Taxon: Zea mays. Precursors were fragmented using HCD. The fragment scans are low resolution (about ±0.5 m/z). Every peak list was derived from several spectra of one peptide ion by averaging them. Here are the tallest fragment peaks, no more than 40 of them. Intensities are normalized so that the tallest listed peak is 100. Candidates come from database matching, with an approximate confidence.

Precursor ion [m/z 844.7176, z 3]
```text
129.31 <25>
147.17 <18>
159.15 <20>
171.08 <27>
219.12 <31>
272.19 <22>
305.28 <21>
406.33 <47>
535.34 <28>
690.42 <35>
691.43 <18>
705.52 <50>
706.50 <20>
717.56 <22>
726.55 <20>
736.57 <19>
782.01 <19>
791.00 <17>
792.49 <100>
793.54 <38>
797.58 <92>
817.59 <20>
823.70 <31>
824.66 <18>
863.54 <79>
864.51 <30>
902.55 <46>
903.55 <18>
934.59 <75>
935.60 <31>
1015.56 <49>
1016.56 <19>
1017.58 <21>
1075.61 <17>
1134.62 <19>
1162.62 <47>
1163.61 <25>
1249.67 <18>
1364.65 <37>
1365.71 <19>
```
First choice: DMTWRPDLFSDSM[Oxidation]AASGIETGTK
How sure: firm, 99%
Mods: oxidation on M13 | Chemical formula: C107H166N28O39S2 | Share of listed intensity explained: 75% | Cleavages seen: 15 of 22
Identified fragments: 792.49 y8; 863.54 y9; 934.59 y10; 705.52 y7; 1015.56 b8; 1162.62 b9; 406.33 y4; 902.55 b7; 793.54 y8 iso1; 1364.65 b11; 690.42 b5; 219.12 a2; 935.60 y10 iso1; 864.51 y9 iso1; 535.34 y5; 1163.61 b9 iso1; 717.56 b12-H2O++; 305.28 y3; 726.55 b12++; 706.50 y7 iso1; 159.15 W immonium; 1016.56 b8 iso1; 1365.71 b11 iso1; 1249.67 b10; 147.17 y1; 903.55 b7 iso1; 691.43 b5 iso1; 791.00 b13-H2O++